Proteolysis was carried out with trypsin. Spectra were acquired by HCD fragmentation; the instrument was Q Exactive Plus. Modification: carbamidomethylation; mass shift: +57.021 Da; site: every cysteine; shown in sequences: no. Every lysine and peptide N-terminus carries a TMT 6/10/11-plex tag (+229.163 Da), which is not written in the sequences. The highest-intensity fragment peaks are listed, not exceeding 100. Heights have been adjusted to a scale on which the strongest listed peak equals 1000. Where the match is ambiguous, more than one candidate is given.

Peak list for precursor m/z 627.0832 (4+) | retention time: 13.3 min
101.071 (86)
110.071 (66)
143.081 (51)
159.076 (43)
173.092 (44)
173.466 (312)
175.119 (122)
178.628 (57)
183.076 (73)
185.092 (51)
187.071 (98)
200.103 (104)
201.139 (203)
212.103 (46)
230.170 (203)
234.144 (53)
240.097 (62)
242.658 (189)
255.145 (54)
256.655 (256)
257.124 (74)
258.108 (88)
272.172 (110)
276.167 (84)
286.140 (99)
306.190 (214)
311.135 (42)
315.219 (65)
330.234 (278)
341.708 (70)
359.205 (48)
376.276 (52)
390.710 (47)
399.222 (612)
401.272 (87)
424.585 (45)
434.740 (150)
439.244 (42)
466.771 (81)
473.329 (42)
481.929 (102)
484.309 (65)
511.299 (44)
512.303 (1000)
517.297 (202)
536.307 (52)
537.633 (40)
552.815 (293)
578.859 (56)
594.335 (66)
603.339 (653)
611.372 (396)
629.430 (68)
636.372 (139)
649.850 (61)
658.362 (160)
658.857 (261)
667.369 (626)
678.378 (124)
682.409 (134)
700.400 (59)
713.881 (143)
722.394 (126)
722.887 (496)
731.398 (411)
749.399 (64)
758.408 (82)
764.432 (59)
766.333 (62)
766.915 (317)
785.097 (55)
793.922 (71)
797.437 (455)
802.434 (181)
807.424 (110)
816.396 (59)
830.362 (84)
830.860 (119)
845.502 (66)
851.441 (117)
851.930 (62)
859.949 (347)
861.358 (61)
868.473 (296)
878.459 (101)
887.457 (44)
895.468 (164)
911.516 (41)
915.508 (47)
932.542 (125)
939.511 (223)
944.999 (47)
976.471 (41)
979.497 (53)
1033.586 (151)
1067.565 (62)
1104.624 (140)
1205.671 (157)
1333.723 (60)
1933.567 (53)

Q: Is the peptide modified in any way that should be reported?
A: Negative.

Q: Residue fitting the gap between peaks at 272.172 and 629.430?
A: Here the gap is 357.258, a match for lysine (K) with a TMT 6/10/11-plex tag with its residue mass of 357.258.

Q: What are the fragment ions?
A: y1+ at 175.119, y2+ at 272.172, y3+ at 629.430, y3++ at 315.219, y5+ at 845.502, y6+ at 932.542, y6++ at 466.771, y7+ at 1033.586, y7++ at 517.297, y8+ at 1104.624, y8++ at 552.815, y9+ at 1205.671, y9++ at 603.339, y10+ at 1333.723, y10++ at 667.369, y11++ at 731.398, y12++ at 766.915, y13++ at 802.434, y14++ at 859.949, y15++ at 895.468, y16++ at 944.999, y2-NH3+ at 255.145, y6-NH3+ at 915.508, y9-H2O++ at 594.335, y10-H2O++ at 658.362, y10-NH3++ at 658.857, y11-H2O++ at 722.394, y11-NH3++ at 722.887, y12-NH3++ at 758.408, y13-NH3++ at 793.922, y14-NH3++ at 851.441, internal AA at 143.081, internal AD-CO at 159.076, internal TA at 173.092, internal AD at 187.071, internal AQ at 200.103, internal QQ at 257.124, internal ADA at 258.108, internal VAD at 286.140, imm Q at 101.071, tag ion at 230.170

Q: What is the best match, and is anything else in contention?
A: GMAQVADAAQQTATSSEKPR, probability 99%